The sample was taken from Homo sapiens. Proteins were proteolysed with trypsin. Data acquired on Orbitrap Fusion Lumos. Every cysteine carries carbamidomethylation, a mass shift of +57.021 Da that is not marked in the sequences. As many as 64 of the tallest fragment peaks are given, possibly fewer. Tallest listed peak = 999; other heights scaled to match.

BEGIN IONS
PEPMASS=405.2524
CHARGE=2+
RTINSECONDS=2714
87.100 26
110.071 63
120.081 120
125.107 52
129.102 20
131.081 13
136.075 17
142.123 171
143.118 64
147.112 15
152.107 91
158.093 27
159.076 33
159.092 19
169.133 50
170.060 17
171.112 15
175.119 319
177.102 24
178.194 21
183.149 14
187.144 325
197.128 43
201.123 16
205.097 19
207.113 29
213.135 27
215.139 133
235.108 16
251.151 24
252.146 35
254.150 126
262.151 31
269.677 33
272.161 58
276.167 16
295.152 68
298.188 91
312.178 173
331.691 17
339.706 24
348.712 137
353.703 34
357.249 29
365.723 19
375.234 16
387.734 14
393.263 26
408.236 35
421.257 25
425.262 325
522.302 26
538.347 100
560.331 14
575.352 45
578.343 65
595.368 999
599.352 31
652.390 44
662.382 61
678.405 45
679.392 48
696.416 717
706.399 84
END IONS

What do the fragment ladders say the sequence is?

The precursor has m/z 405.2524 and charge 2+, which gives a neutral mass of 808.490 Da.

y series, C-terminal end first, starting from the mass of water plus a proton (19.018):
y1 175.119: +156.101 = R
y2 312.178: +137.059 = H
y3 425.262: +113.084 = L/I
y4 538.347: +113.085 = L/I
y5 595.368: +57.021 = G
y6 696.416: +101.048 = T
The last y ion falls 113.08 short of MH+, which corresponds to L/I

The b series is read from the N-terminus and starts from a proton (1.007):
b2 215.139: +214.132 = a gap (could be L/I + T, in either order)
b3 272.161: +57.022 = G

The sequence assigned to this spectrum is LTGLLHR, and its computed mass is 808.492 Da. The mass differences alone cannot distinguish L from I.

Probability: 99%
Assignments:
imm(H): 110.071
internal-TG-CO: 131.081
internal-GL-CO: 143.118
y(1)-NH3: 158.093
internal-TG: 159.076
internal-GL: 171.112
y(1): 175.119
a(2): 187.144
b(2)-H2O: 197.128
b(2): 215.139
internal-LH: 251.151
b(3)-H2O: 254.150
y(4) 2+: 269.677
b(3): 272.161
y(2)-NH3: 295.152
y(5) 2+: 298.188
y(2): 312.178
y(6)-H2O 2+: 339.706
y(6) 2+: 348.712
y(3)-NH3: 408.236
internal-GLLH: 421.257
y(3): 425.262
y(4): 538.347
y(5)-NH3: 578.343
y(5): 595.368
y(6)-H2O: 678.405
y(6)-NH3: 679.392
y(6): 696.416